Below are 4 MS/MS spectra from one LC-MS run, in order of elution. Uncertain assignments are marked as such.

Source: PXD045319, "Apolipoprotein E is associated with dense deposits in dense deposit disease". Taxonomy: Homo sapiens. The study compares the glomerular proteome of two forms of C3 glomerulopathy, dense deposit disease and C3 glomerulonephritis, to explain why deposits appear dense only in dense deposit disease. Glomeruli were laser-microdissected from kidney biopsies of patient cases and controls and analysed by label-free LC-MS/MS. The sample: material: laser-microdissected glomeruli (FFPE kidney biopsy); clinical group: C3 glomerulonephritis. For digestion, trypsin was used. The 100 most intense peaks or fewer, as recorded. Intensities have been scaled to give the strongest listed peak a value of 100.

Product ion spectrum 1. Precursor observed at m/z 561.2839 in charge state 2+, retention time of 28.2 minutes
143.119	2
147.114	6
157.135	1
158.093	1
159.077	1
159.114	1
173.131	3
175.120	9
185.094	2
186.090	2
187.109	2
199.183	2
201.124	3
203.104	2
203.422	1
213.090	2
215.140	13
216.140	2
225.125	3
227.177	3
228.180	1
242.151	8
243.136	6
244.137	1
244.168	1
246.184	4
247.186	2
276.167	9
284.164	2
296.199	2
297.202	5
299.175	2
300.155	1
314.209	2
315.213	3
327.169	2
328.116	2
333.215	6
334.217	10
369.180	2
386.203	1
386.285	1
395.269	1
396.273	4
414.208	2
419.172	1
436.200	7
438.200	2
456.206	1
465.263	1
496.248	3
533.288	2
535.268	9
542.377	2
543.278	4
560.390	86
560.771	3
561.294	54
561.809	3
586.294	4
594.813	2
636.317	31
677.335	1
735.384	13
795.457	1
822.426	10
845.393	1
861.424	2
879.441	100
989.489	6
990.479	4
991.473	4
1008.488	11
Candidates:
1) LQ(deam)GSVTVTC(cam)R (98%)
Molecular formula: C45H80N14O17S
Calculated monoisotopic mass: 1120.5547 Da
Precursor mass error: -1.3 ppm
Neutral mass: 1120.553 Da
Residues whose order the peaks leave open: T8-C9
Peak labels:
- y8+, 879.441
- y5+, 636.317
- y6+, 735.384
- a2+, 215.140
- y9+, 1008.488
- y7+, 822.426
- y1+, 175.120
- y4+, 535.268
- y3+, 436.200
- b2+, 243.136
- y9-H2O+, 990.479
- b2-H2O+, 225.125
- internal VT-CO, 173.131
- internal VT, 201.124
- b4-H2O+, 369.180
- y8-H2O+, 861.424
- internal SV, 187.109
- internal SV-CO, 159.114
- y3-NH3+, 419.172
- b3+, 300.155
- b2+ isotope, 244.137
- y1-NH3+, 158.093

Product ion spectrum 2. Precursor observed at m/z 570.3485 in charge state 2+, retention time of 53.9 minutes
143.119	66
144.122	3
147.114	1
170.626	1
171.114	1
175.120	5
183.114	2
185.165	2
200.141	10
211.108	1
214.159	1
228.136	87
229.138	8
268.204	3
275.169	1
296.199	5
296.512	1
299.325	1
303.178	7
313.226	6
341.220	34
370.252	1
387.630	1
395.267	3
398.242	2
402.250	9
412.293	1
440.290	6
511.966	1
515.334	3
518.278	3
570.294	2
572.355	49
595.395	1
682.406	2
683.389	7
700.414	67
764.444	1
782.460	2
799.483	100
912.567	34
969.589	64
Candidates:
1) (cam)-LGIVQGIVGAR (85%)
2) something else (15%)
Molecular formula: C50H90N16O14
Calculated monoisotopic mass: 1138.6822 Da
Precursor mass error: +0.2 ppm
Neutral mass: 1138.682 Da
Residues whose order the peaks leave open: G9-A10
Peak labels:
- y8+, 799.483
- b2+, 228.136
- y7+, 700.414
- a1+, 143.119
- y10+, 969.589
- y6+, 572.355
- y9+, 912.567
- b3+, 341.220
- a2+, 200.141
- y4+, 402.250
- b2+ isotope, 229.138
- y7-NH3+, 683.389
- y3+, 303.178
- a3+, 313.226
- b4+, 440.290
- y1+, 175.120
- a1+ isotope, 144.122
- y5+, 515.334
- y8-NH3+, 782.460
- internal GIVQ, 398.242
- b1+, 171.114
- a4+, 412.293

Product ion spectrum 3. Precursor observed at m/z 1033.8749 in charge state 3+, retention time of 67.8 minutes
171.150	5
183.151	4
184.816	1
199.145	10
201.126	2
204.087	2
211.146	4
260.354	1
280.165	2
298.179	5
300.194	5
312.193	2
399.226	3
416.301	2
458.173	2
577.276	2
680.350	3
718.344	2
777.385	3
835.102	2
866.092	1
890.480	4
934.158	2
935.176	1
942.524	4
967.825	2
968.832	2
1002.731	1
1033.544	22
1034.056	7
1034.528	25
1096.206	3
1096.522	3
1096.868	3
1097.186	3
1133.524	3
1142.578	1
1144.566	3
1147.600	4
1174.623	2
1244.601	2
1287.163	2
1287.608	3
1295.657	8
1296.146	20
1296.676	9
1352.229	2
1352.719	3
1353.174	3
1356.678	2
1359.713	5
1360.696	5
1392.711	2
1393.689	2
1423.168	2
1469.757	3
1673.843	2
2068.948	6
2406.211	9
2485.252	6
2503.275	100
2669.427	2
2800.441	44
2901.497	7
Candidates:
1) VVTPLSPPTNLH(cam)LEANPDTGVLTVSWER (35%)
2) something else (65%)
Neutral mass: 3098.603 Da
Peak labels:
- y22+, 2503.275
- y25+, 2800.441
- b2+, 199.145
- y21+, 2406.211
- y23++, 1295.657
- y26+, 2901.497
- y22-H2O+, 2485.252
- internal VTP, 298.179
- y12+, 1359.713
- a2+, 171.150
- b3+, 300.194
- internal PL, 211.146
- internal PL-CO, 183.151
- y7+, 890.480
- y10+, 1147.600
- internal TPLS, 399.226
- y12++, 680.350
- y6+, 777.385
- y23-NH3++, 1287.163
- y25+++, 934.158
- internal VTP-H2O, 280.165
- internal VT, 201.126
- y15+, 1673.843
- y4+, 577.276
- internal TPL, 312.193

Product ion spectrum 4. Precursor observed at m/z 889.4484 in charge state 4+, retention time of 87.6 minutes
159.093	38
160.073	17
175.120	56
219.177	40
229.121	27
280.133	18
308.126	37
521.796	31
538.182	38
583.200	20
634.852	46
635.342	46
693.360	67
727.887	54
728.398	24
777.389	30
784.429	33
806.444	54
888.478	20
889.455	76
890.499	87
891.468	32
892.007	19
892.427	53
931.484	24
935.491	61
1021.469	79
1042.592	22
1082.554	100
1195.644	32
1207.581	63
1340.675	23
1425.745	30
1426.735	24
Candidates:
1) AVVHTH(cam)LLNPEWLVNYFGSLSVEDSLEC(cam)LR (15%)
2) AVVH(cam)THLLNPEWLVNYFGSLSVEDSLEC(cam)LR (15%)
3) something else (70%)
Same sequence; the site is what is uncertain.
Neutral mass: 3553.764 Da
Peak labels for the leading candidate:
- y8+, 1021.469
- prec++++, 889.455
- y10+, 1207.581
- y1+, 175.120
- b12++, 727.887
- y7+, 892.427
- b11++, 634.852
- immonium W, 159.093
- b13++, 784.429
- b9++, 521.796
- y6+, 777.389
- internal VE, 229.121
- b9+, 1042.592
- y4-H2O++, 280.133